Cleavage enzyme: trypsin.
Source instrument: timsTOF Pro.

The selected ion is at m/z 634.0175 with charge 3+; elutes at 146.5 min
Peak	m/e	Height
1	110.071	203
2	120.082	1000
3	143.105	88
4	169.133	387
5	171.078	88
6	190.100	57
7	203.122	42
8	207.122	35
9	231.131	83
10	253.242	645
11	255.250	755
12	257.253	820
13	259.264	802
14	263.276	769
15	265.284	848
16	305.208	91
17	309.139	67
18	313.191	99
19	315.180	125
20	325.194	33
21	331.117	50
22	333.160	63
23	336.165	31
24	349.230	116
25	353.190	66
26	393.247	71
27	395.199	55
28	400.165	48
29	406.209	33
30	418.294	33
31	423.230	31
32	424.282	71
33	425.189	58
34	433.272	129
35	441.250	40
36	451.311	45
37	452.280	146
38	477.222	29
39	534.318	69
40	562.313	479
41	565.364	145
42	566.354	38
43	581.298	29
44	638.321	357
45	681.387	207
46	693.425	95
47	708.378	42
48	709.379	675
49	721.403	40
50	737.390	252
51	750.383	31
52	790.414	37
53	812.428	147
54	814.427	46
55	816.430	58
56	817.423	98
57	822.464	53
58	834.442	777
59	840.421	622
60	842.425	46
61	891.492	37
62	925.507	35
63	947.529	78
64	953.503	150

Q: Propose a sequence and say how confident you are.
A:
1) [TMTpro]-QEFMILPVGASTFR - 99%

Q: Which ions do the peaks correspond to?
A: 423.230 (y3); 581.298 (y5); 638.321 (y6); 737.390 (y7); 834.442 (y8); 947.529 (y9); 433.272 (b1); 562.313 (b2); 709.379 (b3); 840.421 (b4); 953.503 (b5); 406.209 (y3-NH3); 816.430 (y8-H2O); 817.423 (y8-NH3); 534.318 (a2); 681.387 (a3); 812.428 (a4); 925.507 (a5); 120.082 (immonium F)